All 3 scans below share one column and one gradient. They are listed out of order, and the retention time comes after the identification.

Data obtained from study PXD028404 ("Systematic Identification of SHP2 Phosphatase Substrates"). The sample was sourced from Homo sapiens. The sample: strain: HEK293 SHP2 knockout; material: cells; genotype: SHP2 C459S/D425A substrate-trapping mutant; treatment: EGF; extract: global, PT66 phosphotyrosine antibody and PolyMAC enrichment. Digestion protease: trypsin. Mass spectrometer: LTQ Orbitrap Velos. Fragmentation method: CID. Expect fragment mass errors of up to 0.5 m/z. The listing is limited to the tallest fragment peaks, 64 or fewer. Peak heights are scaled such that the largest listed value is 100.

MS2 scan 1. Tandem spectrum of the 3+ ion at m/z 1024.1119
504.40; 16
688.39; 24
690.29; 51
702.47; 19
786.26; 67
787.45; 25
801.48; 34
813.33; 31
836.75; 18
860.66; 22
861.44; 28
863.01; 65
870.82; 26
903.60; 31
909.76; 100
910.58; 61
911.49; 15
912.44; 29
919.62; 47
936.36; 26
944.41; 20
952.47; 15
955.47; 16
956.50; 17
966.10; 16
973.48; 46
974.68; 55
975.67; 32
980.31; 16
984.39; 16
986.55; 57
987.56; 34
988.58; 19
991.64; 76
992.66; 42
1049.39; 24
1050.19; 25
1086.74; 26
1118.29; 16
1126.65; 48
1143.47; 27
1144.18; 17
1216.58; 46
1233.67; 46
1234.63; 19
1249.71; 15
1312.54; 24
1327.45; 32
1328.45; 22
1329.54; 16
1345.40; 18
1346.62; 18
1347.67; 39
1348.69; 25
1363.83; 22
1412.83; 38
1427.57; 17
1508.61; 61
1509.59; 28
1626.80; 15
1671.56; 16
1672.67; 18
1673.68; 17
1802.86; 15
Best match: FVPAENDSILM(+15.99)NPAQDGEVQLS(+79.97)QNDDK
Posterior probability: 99%
Fragment annotation: 688.39 [y6-H3PO4], 786.26 [y6], 787.45 [y6 iso1], 801.48 [y7-H3PO4], 919.62 [y16 2+], 955.47 [b9-H2O], 956.50 [b9-NH3], 973.48 [b9], 984.39 [y17-NH3 2+ or y17-H2O 2+], 991.64 [parent-H3PO4 3+], 1049.39 [y18 2+], 1086.74 [b20 2+], 1126.65 [y9], 1143.47 [b21 2+], 1216.58 [b11-NH3], 1233.67 [b11], 1234.63 [b11 iso1], 1312.54 [y11], 1347.67 [b12 or b24 2+], 1412.83 [y25 2+], 1427.57 [y12], 1626.80 [y14]
RT: 49.5 min

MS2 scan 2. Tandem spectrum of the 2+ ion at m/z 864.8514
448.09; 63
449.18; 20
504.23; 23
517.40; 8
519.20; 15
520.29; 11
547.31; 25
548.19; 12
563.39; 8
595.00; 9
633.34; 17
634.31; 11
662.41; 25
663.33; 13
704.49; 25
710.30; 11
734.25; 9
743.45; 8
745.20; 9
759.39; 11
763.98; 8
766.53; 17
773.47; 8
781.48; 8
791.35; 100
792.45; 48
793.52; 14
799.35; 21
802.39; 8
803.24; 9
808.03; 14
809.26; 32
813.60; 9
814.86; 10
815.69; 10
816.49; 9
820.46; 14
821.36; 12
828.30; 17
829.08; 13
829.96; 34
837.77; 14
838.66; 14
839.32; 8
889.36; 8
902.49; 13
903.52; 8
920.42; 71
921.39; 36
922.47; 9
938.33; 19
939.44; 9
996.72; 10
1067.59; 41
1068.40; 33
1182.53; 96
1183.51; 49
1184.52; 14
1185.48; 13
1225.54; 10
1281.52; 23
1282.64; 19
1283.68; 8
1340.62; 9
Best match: FGY(+79.97)VDFESAEDLEK
Posterior probability: 99%
Fragment annotation: 448.09 [b3], 449.18 [b3 iso1], 504.23 [y4], 519.20 [a4], 547.31 [b4], 548.19 [b4 iso1], 633.34 [y5], 704.49 [y6], 781.48 [a6], 791.35 [y7], 792.45 [y7 iso1], 809.26 [b6], 920.42 [y8], 921.39 [y8 iso1], 938.33 [b7], 939.44 [b7 iso1], 1067.59 [y9], 1068.40 [y9 iso1], 1182.53 [y10], 1183.51 [y10 iso1], 1225.54 [b10], 1281.52 [y11], 1282.64 [y11 iso1], 1340.62 [b11]
RT: 51.5 min

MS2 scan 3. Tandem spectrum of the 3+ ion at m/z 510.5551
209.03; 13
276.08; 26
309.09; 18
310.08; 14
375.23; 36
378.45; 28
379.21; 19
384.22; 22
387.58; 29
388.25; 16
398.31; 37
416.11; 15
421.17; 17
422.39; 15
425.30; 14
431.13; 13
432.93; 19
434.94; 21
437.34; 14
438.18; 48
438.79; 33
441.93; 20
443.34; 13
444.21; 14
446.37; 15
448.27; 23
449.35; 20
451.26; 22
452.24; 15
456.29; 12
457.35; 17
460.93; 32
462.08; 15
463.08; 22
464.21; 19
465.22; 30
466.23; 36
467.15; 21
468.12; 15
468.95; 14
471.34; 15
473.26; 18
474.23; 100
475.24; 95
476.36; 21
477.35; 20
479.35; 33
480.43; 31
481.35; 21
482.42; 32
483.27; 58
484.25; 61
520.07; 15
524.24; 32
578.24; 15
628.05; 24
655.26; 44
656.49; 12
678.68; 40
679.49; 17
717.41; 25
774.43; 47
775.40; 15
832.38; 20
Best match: HADAEMTGY(+79.97)VVTR
Posterior probability: 99%
Fragment annotation: 209.03 [b2], 276.08 [y2], 375.23 [y3], 438.18 [y7 2+], 456.29 [y4-H2O], 474.23 [y4], 524.24 [b5], 578.24 [b10 2+], 628.05 [b11 2+], 655.26 [b6], 678.68 [b12 2+], 717.41 [y5], 774.43 [y6], 775.40 [y6 iso1]
RT: 31.0 min